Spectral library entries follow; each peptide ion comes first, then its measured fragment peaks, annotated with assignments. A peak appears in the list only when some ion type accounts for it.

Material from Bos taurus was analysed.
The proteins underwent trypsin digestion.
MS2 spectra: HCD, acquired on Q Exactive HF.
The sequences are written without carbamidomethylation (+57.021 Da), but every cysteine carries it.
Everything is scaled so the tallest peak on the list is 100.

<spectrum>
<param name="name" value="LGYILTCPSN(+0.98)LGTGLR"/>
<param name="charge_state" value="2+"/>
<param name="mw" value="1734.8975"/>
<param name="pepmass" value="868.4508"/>
<mz_array>133.043 136.076 171.113 175.119 185.093 199.181 227.178 249.160 277.155 334.176 419.265 447.262 503.295 616.377 731.406 915.487 1075.514 1176.565 1271.653 1289.657</mz_array>
<intensity_array>10 67 10 49 9 11 10 35 12 87 20 28 14 75 11 100 57 91 9 66</intensity_array>
<assignment>"imm(C(cam))" "imm(Y)" "b2" "y1" "int PS" "int IL-CO" "int IL" "int YI-CO" "int YI" "b3" "a4" "b4" "y5" "y6" "y7" "y9" "y10" "y11" "y12-H2O" "y12"</assignment>
</spectrum>
P(correct): 99%